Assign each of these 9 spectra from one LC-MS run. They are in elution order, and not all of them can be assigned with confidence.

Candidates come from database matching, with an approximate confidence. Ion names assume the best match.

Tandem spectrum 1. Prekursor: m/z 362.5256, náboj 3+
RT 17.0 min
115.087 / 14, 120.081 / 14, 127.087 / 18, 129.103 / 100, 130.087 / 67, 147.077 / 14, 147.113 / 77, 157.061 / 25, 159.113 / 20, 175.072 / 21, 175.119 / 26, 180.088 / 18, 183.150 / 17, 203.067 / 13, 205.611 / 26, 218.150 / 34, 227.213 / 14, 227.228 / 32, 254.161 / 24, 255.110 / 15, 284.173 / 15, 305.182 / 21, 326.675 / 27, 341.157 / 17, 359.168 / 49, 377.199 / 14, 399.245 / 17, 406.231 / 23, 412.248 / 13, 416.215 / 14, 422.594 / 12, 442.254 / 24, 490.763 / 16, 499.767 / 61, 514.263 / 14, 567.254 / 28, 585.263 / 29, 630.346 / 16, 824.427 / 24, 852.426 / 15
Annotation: {"y1-H2O+": 129.103, "y1+": 147.113, "y1-NH3+": 130.087, "y9++": 499.767, "b3+": 359.168, "y2+": 218.150, "b5+": 567.254, "int(RP)": 254.161, "y8++": 442.254, "y4+": 406.231, "y3+": 305.182, "a2+": 175.072, "b3++": 180.088, "b3-H2O+": 341.157, "y9-H2O++": 490.763, "y6+": 630.346, "b2+": 203.067}
Call: SDRPE(-h2o)LTSAK
ID confidence: 75%
Lower-ranked matches: SDRPELT(-h2o)SAK (10%)
Localization is not certain.
Neutral mass: 1084.555 Da

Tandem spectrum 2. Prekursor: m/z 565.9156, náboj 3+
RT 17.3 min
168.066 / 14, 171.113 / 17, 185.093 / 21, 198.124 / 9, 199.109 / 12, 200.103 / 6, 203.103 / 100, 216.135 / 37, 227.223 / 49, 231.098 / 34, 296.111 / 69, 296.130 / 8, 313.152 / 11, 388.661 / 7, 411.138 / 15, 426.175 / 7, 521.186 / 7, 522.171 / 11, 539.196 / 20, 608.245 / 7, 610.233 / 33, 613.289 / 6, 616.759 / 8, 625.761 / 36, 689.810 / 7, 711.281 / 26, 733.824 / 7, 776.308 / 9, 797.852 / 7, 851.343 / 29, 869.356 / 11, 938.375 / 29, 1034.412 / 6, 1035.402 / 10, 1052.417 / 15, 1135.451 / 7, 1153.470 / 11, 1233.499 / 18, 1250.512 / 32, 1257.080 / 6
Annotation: {"a2+": 203.103, "y2+": 296.111, "int(SK)": 216.135, "y12++": 625.761, "b2+": 231.098, "y5+": 610.233, "y12+": 1250.512, "y9+": 938.375, "y8+": 851.343, "y6+": 711.281, "int(T[-18.0106]T)": 185.093, "y4+": 539.196, "y12-NH3+": 1233.499, "int(PT-CO)": 171.113, "y10+": 1052.417, "y3+": 411.138, "int(PT)": 199.109, "y4-NH3+": 522.171, "y11+": 1153.470, "int(PTN)": 313.152, "y10-NH3+": 1035.402, "y7-H2O+": 776.308, "int(SK-H2O)": 198.124, "y12-H2O++": 616.759, "y8++": 426.175, "y11-H2O+": 1135.451, "y7-H2O++": 388.661, "y4-H2O+": 521.186, "y15++": 797.852, "y13++": 689.810, "y10-H2O+": 1034.412, "int(AQ)": 200.103}
Call: TESKPTNSGT[-18.0106]TAQDC[+45.9877]K
ID confidence: 35%
Lower-ranked matches: nothing close
Neutral mass: 1694.725 Da

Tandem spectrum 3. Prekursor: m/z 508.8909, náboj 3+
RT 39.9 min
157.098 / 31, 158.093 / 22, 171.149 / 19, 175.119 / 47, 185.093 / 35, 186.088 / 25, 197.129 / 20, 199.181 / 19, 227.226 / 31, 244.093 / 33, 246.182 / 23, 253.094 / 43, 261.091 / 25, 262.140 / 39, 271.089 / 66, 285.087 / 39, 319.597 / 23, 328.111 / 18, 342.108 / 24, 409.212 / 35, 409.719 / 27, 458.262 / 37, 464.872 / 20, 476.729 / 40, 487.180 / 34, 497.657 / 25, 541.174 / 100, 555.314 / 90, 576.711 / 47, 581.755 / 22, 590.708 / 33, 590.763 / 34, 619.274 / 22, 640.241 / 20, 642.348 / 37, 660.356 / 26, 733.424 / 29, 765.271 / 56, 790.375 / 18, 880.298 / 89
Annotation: {"y10++": 590.763, "b2+": 244.093, "y2+": 246.182, "y10-H2O++": 581.755, "b3-NH3+": 328.111}
Call: DQTPDENDQVVVK with a potassium ion in place of a proton (+37.956 Da) (unlocalised)
ID confidence: 40%
Lower-ranked matches: nothing close
Neutral mass: 1523.651 Da

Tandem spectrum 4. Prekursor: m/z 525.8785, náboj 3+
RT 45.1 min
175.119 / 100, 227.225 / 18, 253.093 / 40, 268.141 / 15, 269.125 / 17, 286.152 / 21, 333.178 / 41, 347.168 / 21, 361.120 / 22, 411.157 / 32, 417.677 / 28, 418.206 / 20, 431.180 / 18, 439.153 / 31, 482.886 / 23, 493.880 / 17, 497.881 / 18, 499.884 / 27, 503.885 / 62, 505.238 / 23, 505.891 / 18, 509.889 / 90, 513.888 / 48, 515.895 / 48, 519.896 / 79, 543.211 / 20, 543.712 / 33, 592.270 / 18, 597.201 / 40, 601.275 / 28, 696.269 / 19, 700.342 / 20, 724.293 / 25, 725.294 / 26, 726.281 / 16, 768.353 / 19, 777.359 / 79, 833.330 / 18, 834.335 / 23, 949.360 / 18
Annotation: {"y3+": 333.178, "y5+": 597.201, "y9++ isotope": 543.712, "b6-H2O+ isotope": 725.294, "b6-H2O+": 724.293, "y7+ isotope": 834.335, "y9++": 543.211, "y6+": 696.269, "y7+": 833.330, "y4-NH3+": 431.180}
Call: QC[+45.9877]VLHDHVC[+45.9877]DGEK with an M+1 precursor
ID confidence: 70%
Lower-ranked matches: nothing close
Neutral mass: 1574.614 Da (M+1 peak)

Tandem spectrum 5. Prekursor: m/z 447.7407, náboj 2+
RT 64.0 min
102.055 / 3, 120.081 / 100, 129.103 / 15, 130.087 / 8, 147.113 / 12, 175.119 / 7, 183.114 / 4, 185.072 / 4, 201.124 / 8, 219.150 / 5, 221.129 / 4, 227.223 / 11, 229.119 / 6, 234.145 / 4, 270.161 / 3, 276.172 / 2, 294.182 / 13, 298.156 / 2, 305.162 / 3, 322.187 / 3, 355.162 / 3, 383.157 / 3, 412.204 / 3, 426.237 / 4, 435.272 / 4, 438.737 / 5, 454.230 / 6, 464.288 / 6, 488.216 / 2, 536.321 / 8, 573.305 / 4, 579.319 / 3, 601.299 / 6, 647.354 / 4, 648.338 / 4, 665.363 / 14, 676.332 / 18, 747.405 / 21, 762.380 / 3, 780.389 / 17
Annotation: {"imm(F)": 120.081, "y7+": 747.405, "y1-H2O+": 129.103, "y2+": 294.182, "y1+": 147.113, "y1-NH3+": 130.087, "y4+": 464.288, "b6+": 601.299, "a2+": 219.150, "prec-H2O++": 438.737, "a6+": 573.305, "y6+": 648.338, "int(S(-h2o)DGI)": 355.162, "y5+": 579.319, "b3-H2O+": 298.156, "y2-H2O+": 276.172, "b5+": 488.216}
Call: FVS(-h2o)DGIFK
ID confidence: 85%
Lower-ranked matches: nothing close
Modified residues: dehydration on S3; Protein: DNA-(apurinic or apyrimidinic site) lyase (rps3, Q7ZVD9); Neutral mass: 893.467 Da

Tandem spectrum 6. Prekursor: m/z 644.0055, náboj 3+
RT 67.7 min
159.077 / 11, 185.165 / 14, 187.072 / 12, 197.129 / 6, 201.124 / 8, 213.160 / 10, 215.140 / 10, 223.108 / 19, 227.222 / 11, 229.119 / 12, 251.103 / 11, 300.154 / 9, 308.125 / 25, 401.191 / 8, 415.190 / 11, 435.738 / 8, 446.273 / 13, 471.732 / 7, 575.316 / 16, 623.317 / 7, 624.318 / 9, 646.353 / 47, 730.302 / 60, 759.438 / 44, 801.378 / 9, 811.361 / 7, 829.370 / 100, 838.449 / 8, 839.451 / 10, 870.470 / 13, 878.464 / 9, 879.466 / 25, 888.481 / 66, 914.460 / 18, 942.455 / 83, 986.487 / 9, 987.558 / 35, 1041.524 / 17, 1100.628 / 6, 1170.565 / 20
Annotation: {"b7+": 829.370, "b8+": 942.455, "y8+": 888.481, "b6+": 730.302, "y6+": 646.353, "y7+": 759.438, "y9+": 987.558, "b10+": 1170.565, "a8+": 914.460, "b9+": 1041.524, "y5+": 575.316, "int(VL-CO)": 185.165, "y8-H2O+": 870.470, "y4+": 446.273, "int(EV)": 229.119, "int(GE)": 187.072, "int(GE-CO)": 159.077, "int(VL)": 213.160, "a7+": 801.378, "y8-H2O++": 435.738, "int(EV-CO)": 201.124, "b8++": 471.732, "b7-H2O+": 811.361, "y10+": 1100.628}
Call: EERGEEVLVELAENGKK with an M+1 precursor
ID confidence: 99%
Lower-ranked matches: nothing close
Modified residues: none; Protein: Myosin-10 isoform X1 (myh10, A0A8M3BA62); Neutral mass: 1928.995 Da (M+1 peak)

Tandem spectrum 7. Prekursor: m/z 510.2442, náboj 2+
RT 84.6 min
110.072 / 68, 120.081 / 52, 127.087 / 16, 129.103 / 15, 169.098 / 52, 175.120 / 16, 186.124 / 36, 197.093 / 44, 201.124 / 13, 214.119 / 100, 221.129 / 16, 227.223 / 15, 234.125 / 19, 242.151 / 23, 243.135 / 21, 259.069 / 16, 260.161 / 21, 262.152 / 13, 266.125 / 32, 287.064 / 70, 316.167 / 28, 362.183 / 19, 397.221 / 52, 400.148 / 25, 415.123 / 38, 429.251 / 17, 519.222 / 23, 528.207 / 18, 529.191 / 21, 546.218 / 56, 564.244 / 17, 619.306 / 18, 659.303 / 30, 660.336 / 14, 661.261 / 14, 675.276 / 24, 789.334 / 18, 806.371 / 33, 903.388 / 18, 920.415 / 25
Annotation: {"b2+": 214.119, "int(C[+45.9877]H)": 287.064, "imm(H)": 110.072, "y4+": 546.218, "imm(F)": 120.081, "y3+": 397.221, "b2-NH3+": 197.093, "int(C[+45.9877]HQ)": 415.123, "a2+": 186.124, "y6+": 806.371, "int(HQ)": 266.125, "y5+": 659.303, "int(LC[+45.9877]H)": 400.148, "y7+": 920.415, "y2-H2O+": 242.151, "y2-NH3+": 243.135, "y4-NH3+": 529.191, "y2+": 260.161, "y7-NH3+": 903.388, "y4-H2O+": 528.207, "int(C[+45.9877]H-CO)": 259.069}
Call: VNFLC[+45.9877]HQL
ID confidence: 90%
Lower-ranked matches: nothing close
Neutral mass: 1018.474 Da

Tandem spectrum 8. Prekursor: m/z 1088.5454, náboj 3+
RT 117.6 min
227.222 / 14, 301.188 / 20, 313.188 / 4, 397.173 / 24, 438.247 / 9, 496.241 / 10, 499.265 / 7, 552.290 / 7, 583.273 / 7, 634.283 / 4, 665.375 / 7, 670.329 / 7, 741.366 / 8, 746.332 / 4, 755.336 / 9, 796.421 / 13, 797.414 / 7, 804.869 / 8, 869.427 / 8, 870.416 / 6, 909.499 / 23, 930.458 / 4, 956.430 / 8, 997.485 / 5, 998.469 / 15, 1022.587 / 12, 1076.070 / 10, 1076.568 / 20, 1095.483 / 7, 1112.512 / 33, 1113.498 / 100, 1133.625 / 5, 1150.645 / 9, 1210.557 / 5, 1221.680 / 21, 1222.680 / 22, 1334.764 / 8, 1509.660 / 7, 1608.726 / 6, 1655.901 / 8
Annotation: {"b11+": 1113.498, "b22-H2O++": 1112.512, "int(DPPS)": 397.173, "y8+": 909.499, "y11+ isotope": 1222.680, "y11+": 1221.680, "y20++ isotope": 1076.568, "y3+": 301.188, "b10+": 998.469, "y7+": 796.421, "y9+": 1022.587, "y20++": 1076.070, "int(PPSDV)": 496.241, "y10+": 1150.645, "y4+": 438.247, "b15++": 755.336, "b8+": 741.366, "b16++": 804.869, "y12+": 1334.764, "b9+": 869.427, "y15+": 1655.901, "b19-H2O++": 956.430, "y6+": 665.375, "b7+": 670.329, "y5+": 552.290, "b5+": 499.265, "b15+": 1509.660, "int(PPSDVS)": 583.273, "b11-H2O+": 1095.483, "b16+": 1608.726, "b12+": 1210.557, "y10-NH3+": 1133.625, "b15-H2O++": 746.332, "int(IAQ)": 313.188}
Call: RGDVAGNAQQ(deam)DPPSDVSSFIAQIIMLNHPGK
ID confidence: 75%
Lower-ranked matches: RGDVAGNAQ(deam)QDPPSDVSSFIAQIIMLNHPGK (20%)
Localization is not certain.
Protein: Elongation factor 1-alpha (eef1a1l3, Q7ZWA1); Neutral mass: 3262.614 Da

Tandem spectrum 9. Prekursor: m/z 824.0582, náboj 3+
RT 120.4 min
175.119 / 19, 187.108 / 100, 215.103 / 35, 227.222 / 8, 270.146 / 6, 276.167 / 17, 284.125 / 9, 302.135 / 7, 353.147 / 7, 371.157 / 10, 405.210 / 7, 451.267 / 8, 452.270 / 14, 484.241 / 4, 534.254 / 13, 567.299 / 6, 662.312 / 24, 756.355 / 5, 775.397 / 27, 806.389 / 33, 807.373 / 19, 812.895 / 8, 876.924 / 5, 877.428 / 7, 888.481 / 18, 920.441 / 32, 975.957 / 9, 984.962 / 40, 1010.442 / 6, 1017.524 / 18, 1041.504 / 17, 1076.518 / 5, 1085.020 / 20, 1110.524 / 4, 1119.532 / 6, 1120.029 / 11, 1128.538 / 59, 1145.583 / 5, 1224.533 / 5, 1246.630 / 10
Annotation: {"a2+": 187.108, "y19++": 1128.538, "y16++": 984.962, "b2+": 215.103, "y15++": 920.441, "y6+": 775.397, "y5+": 662.312, "y18++": 1085.020, "y1+": 175.119, "y7+": 888.481, "y8+": 1017.524, "y2+": 276.167, "y17++": 1041.504, "y4+": 534.254, "y19-NH3++": 1120.029, "y10+": 1246.630, "b4-H2O+": 371.157, "y16-H2O++": 975.957, "b3-H2O+": 284.125, "y13++": 812.895, "y3+": 405.210, "b3+": 302.135, "y14++ isotope": 877.428, "y19-H2O++": 1119.532, "y9+": 1145.583, "y14++": 876.924, "b11+": 1224.533, "y12++": 756.355, "b5-H2O+": 484.241}
Call: DVSSLESQLQDTQELLQEETR plus a sodium ion in place of a proton (+21.982 Da), site not determined
ID confidence: 90%
Lower-ranked matches: nothing close
Protein: Myosin-10 isoform X1 (myh10, A0A8M3BA62); Neutral mass: 2469.153 Da

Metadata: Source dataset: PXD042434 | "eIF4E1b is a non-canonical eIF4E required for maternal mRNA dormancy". The sample analysed here came from Danio rerio. Anti-GFP agarose immunoprecipitation from oocyte or embryo lysates, on-bead tryptic digestion; nanoLC (PepMap C18, 120 min gradient) on Orbitrap Exploris 480 or Orbitrap Eclipse with FAIMS, data-dependent acquisition. Proteins were subjected to digestion with trypsin. Precursor fragmentation: HCD.